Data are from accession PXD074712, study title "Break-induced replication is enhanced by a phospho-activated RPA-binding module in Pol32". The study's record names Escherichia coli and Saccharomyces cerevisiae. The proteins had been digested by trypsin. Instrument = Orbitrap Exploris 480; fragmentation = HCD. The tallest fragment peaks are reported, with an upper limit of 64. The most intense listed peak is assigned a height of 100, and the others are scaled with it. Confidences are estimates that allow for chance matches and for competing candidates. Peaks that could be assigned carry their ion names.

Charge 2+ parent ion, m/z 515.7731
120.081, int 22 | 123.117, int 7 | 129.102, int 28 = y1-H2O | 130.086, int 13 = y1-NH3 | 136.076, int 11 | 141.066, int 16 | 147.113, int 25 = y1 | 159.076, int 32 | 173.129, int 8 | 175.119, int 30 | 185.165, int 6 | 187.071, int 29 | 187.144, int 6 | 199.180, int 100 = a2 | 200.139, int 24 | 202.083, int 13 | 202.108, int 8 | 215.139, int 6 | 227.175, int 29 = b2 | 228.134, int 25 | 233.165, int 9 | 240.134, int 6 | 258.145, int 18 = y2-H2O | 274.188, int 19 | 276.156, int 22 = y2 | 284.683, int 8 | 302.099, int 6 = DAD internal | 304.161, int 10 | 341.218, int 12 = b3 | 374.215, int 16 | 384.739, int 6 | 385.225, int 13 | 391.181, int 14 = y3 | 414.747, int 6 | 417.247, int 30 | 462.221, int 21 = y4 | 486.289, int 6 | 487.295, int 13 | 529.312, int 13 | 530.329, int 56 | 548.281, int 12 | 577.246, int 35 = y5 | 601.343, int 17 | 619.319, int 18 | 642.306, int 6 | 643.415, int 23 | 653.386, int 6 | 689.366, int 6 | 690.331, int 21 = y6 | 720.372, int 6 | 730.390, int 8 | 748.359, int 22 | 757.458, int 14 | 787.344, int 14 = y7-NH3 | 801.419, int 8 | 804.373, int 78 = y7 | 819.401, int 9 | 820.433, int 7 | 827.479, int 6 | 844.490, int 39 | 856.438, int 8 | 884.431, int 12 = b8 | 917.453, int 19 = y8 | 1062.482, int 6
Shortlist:
- LLNIDADEK (99%)
Calculated monoisotopic mass: 1029.5342 Da
Mass error: -2.5 ppm
Backbone bonds with an ion: 8 of 8
Observed mass: 1029.532 Da
Probable co-eluting peptide: GESNILLER, 2+, precursor 515.78. Ions: y1 175.119, b2 187.071, y2 304.161, y3 417.247, y4 530.329, y5 643.415, y6 757.458, y7 844.490, b8 856.438